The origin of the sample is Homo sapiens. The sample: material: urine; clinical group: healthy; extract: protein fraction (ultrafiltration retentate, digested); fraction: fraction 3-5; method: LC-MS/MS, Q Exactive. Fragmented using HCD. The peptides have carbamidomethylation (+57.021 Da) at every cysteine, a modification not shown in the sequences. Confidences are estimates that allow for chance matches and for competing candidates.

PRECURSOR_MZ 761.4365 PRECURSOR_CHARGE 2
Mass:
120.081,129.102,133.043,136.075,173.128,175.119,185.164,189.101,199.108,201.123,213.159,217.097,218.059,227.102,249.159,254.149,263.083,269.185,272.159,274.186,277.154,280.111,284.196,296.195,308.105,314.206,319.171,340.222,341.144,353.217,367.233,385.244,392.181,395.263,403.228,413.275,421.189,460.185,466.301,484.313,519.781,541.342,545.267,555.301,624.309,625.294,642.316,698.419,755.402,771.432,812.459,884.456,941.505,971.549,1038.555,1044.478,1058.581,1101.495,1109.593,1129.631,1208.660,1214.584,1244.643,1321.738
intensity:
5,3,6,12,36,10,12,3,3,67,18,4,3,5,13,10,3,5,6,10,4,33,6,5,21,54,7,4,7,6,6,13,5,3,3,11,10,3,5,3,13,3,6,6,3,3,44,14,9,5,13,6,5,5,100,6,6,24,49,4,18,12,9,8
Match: TVLVAPENPVVEVR
Certainty: 0.99
Modifications: none
Elemental formula: C68H116N18O21
Calculated mass: 1520.8562 Da
Mass error: +1.4 ppm
Share of listed intensity explained: 60%
Bond coverage: 10 of 13
From protein: Cell adhesion molecule 4 (CADM4, Q8NFZ8)
Species: Homo sapiens
Order not fixed by the main ion series: T1-V2, P9-V11
Fragment annotation:
173.128,a2
175.119,y1
185.164,VL-CO internal
199.108,PE-CO internal
201.123,b2
213.159,VL internal
227.102,PE internal
274.186,y2
284.196,LVA internal
296.195,b3-H2O
314.206,b3
341.144,PEN internal
395.263,b4-H2O
403.228,y3
413.275,b4
466.301,b5-H2O
484.313,b5
519.781,y9++
555.301,y10++
698.419,y6
812.459,y7
941.505,y8
1038.555,y9
1109.593,y10
1208.660,y11
1321.738,y12
Probably co-isolated: CFLGCELPPEGSR (2+, m/z 761.34): b2 308.105, y3 319.171, b3 421.189, y5 545.267, y6 642.316, y7 755.402, y9 1044.478, y10 1101.495, y11 1214.584